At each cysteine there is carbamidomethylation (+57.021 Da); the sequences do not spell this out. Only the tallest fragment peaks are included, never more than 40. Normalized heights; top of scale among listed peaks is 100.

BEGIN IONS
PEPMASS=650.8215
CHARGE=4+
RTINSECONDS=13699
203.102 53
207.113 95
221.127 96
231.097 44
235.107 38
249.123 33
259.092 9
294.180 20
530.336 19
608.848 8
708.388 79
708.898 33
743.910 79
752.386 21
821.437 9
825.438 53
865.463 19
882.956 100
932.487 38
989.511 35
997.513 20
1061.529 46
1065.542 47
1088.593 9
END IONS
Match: FTTEEEVDYAAQKVCEAVNKLR [95%]
Modifications: only the fixed ones
Molecular formula: C112H178N30O39S
Theoretical neutral mass: 2599.2588 Da
Explained intensity: 83%
Protein's organism: Pseudomonas putida
Order not fixed by the main ion series: F1-T2, T3-E4, A11-Q12, C15-V18, N19-R22
Annotated peaks: 203.102 is int(TT); 207.113 is int(YA-28); 221.127 is a(2); 231.097 is int(TE); 235.107 is int(YA); 249.123 is b(2); 259.092 is int(EE); 530.336 is y(4); 608.848 is y(10)^2+; 708.388 is y(12)^2+; 743.910 is y(13)^2+; 825.438 is y(14)^2+; 882.956 is y(15)^2+; 932.487 is y(16)^2+; 989.511 is y(8); 1061.529 is y(18)^2+; 1088.593 is y(9)

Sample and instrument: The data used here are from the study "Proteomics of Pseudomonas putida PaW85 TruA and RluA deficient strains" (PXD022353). Taxonomy: Pseudomonas putida KT2440. The sample: strain: PaW85 (KT2440 isogenic); material: whole cells; genotype: wild type; medium: M9 glucose + casamino acids; time: mid-log phase. The proteins had been digested by trypsin. MS used: LTQ Orbitrap XL.